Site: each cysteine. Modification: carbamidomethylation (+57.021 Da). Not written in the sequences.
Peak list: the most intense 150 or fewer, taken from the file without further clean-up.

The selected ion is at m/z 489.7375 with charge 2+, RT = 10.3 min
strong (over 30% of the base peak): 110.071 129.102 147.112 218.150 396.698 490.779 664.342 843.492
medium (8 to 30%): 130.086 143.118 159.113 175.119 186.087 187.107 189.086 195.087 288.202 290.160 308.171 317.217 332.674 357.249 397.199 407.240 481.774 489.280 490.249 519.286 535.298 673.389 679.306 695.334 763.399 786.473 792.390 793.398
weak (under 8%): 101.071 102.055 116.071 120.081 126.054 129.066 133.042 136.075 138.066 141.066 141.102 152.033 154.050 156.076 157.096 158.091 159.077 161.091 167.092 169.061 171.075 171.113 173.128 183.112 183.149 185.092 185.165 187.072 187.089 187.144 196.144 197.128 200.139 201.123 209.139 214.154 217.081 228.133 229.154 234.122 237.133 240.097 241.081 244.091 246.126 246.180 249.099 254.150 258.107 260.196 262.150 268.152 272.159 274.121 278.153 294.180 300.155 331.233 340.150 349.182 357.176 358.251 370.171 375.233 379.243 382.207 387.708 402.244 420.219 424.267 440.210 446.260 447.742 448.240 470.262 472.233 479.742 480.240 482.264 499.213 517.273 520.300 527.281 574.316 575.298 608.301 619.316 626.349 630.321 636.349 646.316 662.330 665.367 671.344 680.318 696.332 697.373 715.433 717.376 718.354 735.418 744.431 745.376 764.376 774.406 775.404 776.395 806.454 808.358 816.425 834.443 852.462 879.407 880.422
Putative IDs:
1) GEICVASSR | 0.90
Modifications: only the fixed ones
Elemental formula: C38H67N13O15S
Calculated mass: 977.4600 Da
Error: +0.4 ppm
Cleavages seen: 7 of 8
Precursor neutral mass: 977.460 Da
Stretches of unproven order: G1-E2
Assignments:
imm(E)	102.055
imm(C(cam))	133.042
y1-NH3+	158.091
a2+	159.077
b2-H2O+	169.061
y1+	175.119
b2+	187.072
y2+	262.150
a3+	272.159
b3+	300.155
y3+	349.182
y7++	396.698
y7++ isotope	397.199
y4+	420.219
y5+	519.286
y6+	679.306
y7+	792.390
y7+ isotope	793.398

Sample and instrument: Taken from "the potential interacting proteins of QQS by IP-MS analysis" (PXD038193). Source organism: Arabidopsis thaliana. Anthers at flower stages 12-15 were collected; proteins were immunoprecipitated via the FLAG or GFP tag and analysed by LC-MS/MS on an LTQ instrument. Experimental condition: material: anthers; time: flower stage 12-15; genotype: wild type; extract: anti-FLAG immunoprecipitation. Protein cleavage by trypsin. Tandem mass spectra were obtained on LTQ by means of HCD fragmentation.